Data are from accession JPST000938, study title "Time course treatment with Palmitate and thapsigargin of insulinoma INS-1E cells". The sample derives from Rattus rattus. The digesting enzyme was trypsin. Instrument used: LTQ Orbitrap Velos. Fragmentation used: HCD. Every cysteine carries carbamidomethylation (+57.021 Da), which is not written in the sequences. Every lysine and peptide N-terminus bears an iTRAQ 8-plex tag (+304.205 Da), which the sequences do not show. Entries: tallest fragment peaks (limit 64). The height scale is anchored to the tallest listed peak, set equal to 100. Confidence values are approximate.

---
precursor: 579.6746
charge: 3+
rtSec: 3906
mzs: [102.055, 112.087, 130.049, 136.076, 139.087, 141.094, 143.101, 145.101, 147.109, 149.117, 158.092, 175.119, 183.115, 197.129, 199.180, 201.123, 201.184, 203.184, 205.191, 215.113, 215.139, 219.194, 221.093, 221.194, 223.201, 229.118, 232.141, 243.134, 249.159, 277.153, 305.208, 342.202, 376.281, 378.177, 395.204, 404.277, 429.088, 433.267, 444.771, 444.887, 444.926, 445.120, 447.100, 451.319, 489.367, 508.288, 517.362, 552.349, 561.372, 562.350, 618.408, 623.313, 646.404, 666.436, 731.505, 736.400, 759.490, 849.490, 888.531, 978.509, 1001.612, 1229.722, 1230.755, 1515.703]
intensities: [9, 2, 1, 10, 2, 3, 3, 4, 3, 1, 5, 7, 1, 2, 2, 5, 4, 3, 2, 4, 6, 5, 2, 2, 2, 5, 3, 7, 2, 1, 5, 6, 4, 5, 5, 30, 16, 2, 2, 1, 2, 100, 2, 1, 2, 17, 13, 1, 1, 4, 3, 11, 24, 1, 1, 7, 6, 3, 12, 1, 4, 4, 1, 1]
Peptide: VLELEILDLYGR
Certainty: very strong
Modified residues: only the fixed ones
Chemical formula: C73[13C]7H133N18[15N]O23
Precursor mass error: -0.4 ppm
Bonds covered: 11 of 11
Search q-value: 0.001
Observed mass: 1736.002 Da
Peak assignments:
- 102.055: imm(E)
- 112.087: imm(R-NH3)
- 136.076: imm(Y)
- 158.092: y1-NH3
- 175.119: y1
- 201.123: internal LD-CO
- 215.113: y2-NH3
- 215.139: internal LE-CO
- 221.093: internal YG
- 229.118: internal LD
- 232.141: y2
- 243.134: internal LE
- 249.159: internal LY-CO
- 277.153: internal LY
- 305.208: whole tag
- 342.202: internal ILD
- 376.281: a1
- 378.177: y3-NH3
- 395.204: y3
- 404.277: b1
- 489.367: a2
- 508.288: y4
- 517.362: b2
- 618.408: a3
- 623.313: y5
- 646.404: b3
- 731.505: a4
- 736.400: y6
- 759.490: b4
- 849.490: y7
- 888.531: b5
- 978.509: y8
- 1001.612: b6
- 1229.722: b8